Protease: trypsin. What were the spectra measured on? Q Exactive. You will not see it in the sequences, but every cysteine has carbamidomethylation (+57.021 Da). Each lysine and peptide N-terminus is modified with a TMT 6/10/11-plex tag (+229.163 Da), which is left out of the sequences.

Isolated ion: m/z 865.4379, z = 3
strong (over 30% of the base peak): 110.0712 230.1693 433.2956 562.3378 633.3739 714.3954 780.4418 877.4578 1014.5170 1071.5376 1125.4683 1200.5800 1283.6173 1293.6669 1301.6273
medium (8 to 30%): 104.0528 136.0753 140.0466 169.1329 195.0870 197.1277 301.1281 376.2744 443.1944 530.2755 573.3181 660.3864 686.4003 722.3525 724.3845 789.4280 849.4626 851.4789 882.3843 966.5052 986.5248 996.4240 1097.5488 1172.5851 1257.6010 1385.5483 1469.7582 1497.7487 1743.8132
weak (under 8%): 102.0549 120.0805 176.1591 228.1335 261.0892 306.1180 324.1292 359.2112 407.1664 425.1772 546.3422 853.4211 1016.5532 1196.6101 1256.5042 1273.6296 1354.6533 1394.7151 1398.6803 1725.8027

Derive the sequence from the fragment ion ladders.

Neutral mass 2593.292 Da (precursor m/z 865.4379, 3+).

With water plus a proton (19.018) as the starting point, the y ladder from the C-terminus reads:
y1 376.2744: +357.2566 = K(+229.16)
y2 433.2956: +57.0212 = G
y3 562.3378: +129.0422 = E
y4 633.3739: +71.0361 = A
y5 780.4418: +147.0679 = F
y6 851.4789: +71.0371 = A
y7 966.5052: +115.0263 = D
y8 1097.5488: +131.0436 = M
y9 1196.6101: +99.0613 = V
y10 1293.6669: +97.0568 = P
y11 1394.7151: +101.0482 = T
Subtract the last y ion from the whole peptide (MH+): 1199.58 = a stretch of undetermined residues

Here is the b series, read from the N-terminus and starting from a proton (1.007):
b1 359.2112: +358.2039 = E with the terminal +229.16
b3 530.2755: +171.0643 = tentatively G + N, order unknown
b5 714.3954: +184.1199 = tentatively A + L/I, order unknown
b6 877.4578: +163.0624 = Y
b7 1014.5170: +137.0592 = H
b8 1071.5376: +57.0206 = G
b9 1200.5800: +129.0424 = E
b10 1301.6273: +101.0473 = T
b11 1398.6803: +97.0530 = P
b12 1497.7487: +99.0684 = V
b14 1743.8132: +246.0645 = tentatively D + M, order unknown

From these steps alone: E<171.0643><184.1199>YHGETPVMDAFAEGK.

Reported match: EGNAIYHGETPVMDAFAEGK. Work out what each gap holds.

171.0643 = GN (calculated 171.064)
184.1199 = AI (calculated 184.121)
Total: 2593.289 Da calculated, 2593.292 Da from the precursor.

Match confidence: high, 99%
Identified fragments:
- 376.27: y1
- 433.30: y2
- 562.34: y3
- 633.37: y4
- 780.44: y5
- 851.48: y6
- 966.51: y7
- 1097.55: y8
- 1196.61: y9
- 1293.67: y10
- 1394.72: y11
- 359.21: b1
- 530.28: b3
- 714.40: b5
- 877.46: b6
- 1014.52: b7
- 1071.54: b8
- 1200.58: b9
- 1301.63: b10
- 1398.68: b11
- 1497.75: b12
- 1743.81: b14
- 1283.62: b10-18
- 1725.80: b14-18
- 686.40: a5
- 849.46: a6
- 986.52: a7
- 1172.59: a9
- 1273.63: a10
- 1469.76: a12
- 169.13: internal PV-28
- 195.09: internal HG
- 197.13: internal PV
- 301.13: internal YH
- 306.12: internal HGE-18
- 324.13: internal HGE
- 425.18: internal HGET
- 443.19: internal PVMD
- 102.05: imm(E)
- 104.05: imm(M)
- 110.07: imm(H)
- 120.08: imm(F)
- 136.08: imm(Y)
- 230.17: intact tag